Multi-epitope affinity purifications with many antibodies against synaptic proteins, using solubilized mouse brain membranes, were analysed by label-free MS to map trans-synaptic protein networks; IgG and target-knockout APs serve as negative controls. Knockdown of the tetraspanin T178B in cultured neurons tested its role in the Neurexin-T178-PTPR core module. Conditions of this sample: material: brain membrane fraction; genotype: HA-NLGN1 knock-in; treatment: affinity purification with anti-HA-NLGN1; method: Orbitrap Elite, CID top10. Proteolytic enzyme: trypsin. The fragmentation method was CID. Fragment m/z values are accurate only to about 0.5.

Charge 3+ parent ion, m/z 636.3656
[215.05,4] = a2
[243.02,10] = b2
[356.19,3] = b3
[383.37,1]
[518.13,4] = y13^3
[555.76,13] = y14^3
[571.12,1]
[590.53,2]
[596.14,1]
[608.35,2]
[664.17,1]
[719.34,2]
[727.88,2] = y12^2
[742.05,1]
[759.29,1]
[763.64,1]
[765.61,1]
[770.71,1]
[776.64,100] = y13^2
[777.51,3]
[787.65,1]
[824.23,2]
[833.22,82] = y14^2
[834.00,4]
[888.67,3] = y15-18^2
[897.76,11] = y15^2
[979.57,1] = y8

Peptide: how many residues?
16 amino acid residues.

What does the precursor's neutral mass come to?
Subtract 1.00728 from the m/z and multiply the result by 3: 1906.075 Da.

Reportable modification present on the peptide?
No modifications to list.

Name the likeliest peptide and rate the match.
IELPQFSIVDYKLITK
Probability: 0.99